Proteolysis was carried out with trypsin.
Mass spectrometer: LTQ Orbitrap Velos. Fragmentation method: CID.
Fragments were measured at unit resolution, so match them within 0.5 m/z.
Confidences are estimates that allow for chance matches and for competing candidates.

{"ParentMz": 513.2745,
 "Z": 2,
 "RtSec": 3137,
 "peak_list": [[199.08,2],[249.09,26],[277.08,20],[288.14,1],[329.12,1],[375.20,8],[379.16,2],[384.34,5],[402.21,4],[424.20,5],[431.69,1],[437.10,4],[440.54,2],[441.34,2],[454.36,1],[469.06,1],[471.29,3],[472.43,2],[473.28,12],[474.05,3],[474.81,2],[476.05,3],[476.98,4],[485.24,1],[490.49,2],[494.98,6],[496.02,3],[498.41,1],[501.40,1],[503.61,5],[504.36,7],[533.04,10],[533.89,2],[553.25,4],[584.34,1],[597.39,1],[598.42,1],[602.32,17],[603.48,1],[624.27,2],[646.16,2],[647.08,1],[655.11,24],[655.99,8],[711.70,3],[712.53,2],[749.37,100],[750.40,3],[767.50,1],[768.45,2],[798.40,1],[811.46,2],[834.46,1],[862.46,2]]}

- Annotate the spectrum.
  m/z 249.09: a2
m/z 277.08: b2
m/z 375.20: y6++
m/z 402.21: y3
m/z 424.20: b3
m/z 473.28: y4
m/z 504.36: precursor-H2O++
m/z 553.25: b4
m/z 602.32: y5
m/z 603.48: y5 isotope
m/z 749.37: y6
m/z 750.40: y6 isotope
m/z 862.46: y7

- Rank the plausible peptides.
  YLFEANLR
How sure: almost certain, 99%

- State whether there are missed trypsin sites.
  None.